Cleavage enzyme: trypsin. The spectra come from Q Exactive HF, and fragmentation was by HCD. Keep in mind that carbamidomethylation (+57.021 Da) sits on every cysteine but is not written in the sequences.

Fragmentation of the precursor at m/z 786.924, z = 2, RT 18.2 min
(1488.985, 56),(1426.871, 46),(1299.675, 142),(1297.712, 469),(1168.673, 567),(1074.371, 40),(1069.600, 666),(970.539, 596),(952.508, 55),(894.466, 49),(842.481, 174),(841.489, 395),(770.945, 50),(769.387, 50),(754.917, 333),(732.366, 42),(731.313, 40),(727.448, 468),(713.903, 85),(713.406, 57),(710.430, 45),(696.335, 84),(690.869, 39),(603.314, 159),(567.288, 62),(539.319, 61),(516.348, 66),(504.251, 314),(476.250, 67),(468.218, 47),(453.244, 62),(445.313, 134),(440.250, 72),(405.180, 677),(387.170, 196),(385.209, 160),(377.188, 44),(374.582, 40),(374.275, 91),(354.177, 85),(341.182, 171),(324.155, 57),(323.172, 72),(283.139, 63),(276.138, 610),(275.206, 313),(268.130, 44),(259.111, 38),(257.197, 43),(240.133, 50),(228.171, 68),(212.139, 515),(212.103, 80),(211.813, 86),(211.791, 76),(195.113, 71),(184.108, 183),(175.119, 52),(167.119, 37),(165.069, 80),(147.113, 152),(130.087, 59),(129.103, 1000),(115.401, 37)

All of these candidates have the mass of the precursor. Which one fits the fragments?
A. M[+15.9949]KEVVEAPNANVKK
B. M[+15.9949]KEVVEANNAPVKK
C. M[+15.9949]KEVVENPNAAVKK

Candidate C, M[+15.9949]KEVVENPNAAVKK.

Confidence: confident, 99%
Fragment assignments: 147.113 (y1+ +K), 275.206 (y2+ +K), 374.275 (y3+ +V), 445.313 (y4+ +A), 516.348 (y5+ +A), 727.448 (y7+ +PN), 841.489 (y8+ +N), 970.539 (y9+ +E), 1069.600 (y10+ +V), 1168.673 (y11+ +V), 1297.712 (y12+ +E), 713.406 (y13++ +K), 276.138 (b2+ +M[+15.9949]K), 405.180 (b3+ +E), 504.251 (b4+ +V), 603.314 (b5+ +V), 732.366 (b6+ +E), 129.103 (y1-H2O+), 130.087 (y1-NH3+), 257.197 (y2-H2O+), 710.430 (y7-NH3+), 952.508 (y9-H2O+), 212.139 (b2-CH4SO+), 259.111 (b2-NH3+), 341.182 (b3-CH4SO+), 387.170 (b3-H2O+), 440.250 (b4-CH4SO+), 539.319 (b5-CH4SO+), 377.188 (a3+), 476.250 (a4+), 184.108 (int. NP-CO), 212.103 (int. NP), 228.171 (int. VK), 283.139 (int. PNA), 354.177 (int. PNAA), 453.244 (int. PNAAV), 713.903 (y13++ iso1)